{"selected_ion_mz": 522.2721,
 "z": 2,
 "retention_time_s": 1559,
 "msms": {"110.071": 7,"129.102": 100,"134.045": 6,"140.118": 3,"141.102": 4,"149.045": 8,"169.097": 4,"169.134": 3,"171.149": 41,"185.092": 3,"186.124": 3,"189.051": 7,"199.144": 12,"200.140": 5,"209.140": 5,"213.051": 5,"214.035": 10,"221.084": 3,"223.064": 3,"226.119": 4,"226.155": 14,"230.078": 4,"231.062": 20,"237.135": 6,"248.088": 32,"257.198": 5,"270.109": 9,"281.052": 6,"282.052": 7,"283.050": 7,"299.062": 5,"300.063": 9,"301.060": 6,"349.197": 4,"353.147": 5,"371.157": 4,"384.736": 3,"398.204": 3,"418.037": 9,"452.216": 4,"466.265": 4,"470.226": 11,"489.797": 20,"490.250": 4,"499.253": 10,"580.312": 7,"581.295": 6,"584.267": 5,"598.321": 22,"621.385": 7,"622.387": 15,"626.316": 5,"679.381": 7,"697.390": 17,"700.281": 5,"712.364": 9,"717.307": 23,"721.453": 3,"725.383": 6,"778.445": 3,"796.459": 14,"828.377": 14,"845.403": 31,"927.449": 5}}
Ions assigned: 134.045 y1 | 248.088 y2 | 717.307 y7 | 845.403 y8 | 199.144 b2 | 697.390 b7 | 349.197 b7++ | 796.459 b8 | 230.078 y2-H2O | 231.062 y2-NH3 | 700.281 y7-NH3 | 828.377 y8-NH3 | 927.449 y9-NH3 | 679.381 b7-H2O | 778.445 b8-H2O | 171.149 a2 | 270.109 int PGD | 371.157 int PGDT | 398.204 int KPGD | 470.226 int PGDTV | 584.267 int PGDTVN
Candidates:
* VVKPGDTVND, probability 0.99
Molecular formula: C44H74N12O17; Precursor mass error: +0.2 ppm; Intensity explained: 42%; Backbone bonds with an ion: 5 of 9; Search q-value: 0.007; Protein: Immunoglobulin G-binding protein A (spa, P38507); Residues: 416-425

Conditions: Source species: Homo sapiens. Conditions of this sample: clinical group: metastatic ovarian cancer; extract: HLA class I immunopeptidome. The workflow contained no protease digestion step. Fragmentation was carried out by HCD, with Orbitrap Eclipse as the instrument.